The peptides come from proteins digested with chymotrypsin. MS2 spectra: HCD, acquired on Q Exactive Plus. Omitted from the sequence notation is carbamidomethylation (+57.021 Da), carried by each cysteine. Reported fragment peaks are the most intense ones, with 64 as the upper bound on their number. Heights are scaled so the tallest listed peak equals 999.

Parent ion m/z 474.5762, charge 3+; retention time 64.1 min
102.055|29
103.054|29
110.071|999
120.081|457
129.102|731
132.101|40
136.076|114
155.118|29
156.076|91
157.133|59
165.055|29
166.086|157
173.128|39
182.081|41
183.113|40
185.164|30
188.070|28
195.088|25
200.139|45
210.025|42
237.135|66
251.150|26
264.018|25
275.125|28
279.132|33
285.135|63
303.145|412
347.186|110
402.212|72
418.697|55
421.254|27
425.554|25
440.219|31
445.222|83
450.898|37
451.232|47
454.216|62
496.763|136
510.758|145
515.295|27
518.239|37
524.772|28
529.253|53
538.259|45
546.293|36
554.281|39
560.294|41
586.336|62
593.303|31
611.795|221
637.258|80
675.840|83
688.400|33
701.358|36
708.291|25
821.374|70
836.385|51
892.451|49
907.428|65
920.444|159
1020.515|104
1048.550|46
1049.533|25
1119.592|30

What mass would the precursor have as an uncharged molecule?
With 1.00728 as the proton mass, (m/z − 1.00728) × 3 = 1420.707 Da.

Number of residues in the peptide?
Length: 12 residues.

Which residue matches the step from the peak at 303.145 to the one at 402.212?
A gap of 99.067 fits valine (V), residue mass 99.068.

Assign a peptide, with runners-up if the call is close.
AKDRSYDALVHF
How sure: secure

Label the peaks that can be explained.
110.071 imm H, 120.081 imm F, 303.145 y2, 611.795 y10++, 166.086 y1, 510.758 b9++, 136.076 imm Y, 1020.515 b9, 675.840 y11++, 402.212 y3, 237.135 int(VH), 907.428 b8, 285.135 y2-H2O, 454.216 b8++, 586.336 y5, 418.697 b7++, 836.385 b7, 451.232 y11+++ iso1, 200.139 b2, 560.294 b10++, 183.113 b2-NH3, 554.281 y9++, 450.898 y11+++, 701.358 y6, 1119.592 b10, 421.254 int(ALVH), 515.295 y4